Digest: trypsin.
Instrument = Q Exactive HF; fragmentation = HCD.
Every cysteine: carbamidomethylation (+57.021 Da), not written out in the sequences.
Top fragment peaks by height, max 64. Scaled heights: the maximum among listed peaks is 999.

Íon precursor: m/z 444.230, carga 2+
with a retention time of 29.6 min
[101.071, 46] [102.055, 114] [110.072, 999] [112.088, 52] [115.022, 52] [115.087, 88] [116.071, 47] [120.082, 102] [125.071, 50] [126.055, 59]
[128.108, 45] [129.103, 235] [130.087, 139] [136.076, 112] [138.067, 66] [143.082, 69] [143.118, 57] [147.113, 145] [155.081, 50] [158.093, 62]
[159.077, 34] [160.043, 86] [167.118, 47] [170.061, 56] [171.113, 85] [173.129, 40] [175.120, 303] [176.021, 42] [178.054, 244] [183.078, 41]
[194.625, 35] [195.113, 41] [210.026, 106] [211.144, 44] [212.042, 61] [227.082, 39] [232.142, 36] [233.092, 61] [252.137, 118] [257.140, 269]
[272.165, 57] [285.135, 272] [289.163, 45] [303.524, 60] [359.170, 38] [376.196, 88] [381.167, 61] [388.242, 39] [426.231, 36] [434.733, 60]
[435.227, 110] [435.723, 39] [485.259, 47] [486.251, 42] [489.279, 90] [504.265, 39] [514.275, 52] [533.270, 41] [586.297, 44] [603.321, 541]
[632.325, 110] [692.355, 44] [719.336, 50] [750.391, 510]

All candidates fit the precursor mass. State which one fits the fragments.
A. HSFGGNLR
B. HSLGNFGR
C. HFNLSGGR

HFNLSGGR, option C. Matched b and y ions stand at 2 for A, 3 for B and 8 for C.

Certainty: 99%
Peak labels:
| m/z | ion |
|---|---|
| 175.120 | y1 |
| 232.142 | y2 |
| 289.163 | y3 |
| 376.196 | y4 |
| 489.279 | y5 |
| 603.321 | y6 |
| 750.391 | y7 |
| 285.135 | b2 |
| 158.093 | y1-17 |
| 359.170 | y4-17 |
| 586.297 | y6-17 |
| 381.167 | b3-18 |
| 257.140 | a2 |
| 435.227 | precursor-18^2+ |
| 110.072 | imm. H |
| 112.088 | imm. R-17 |
| 120.082 | imm. F |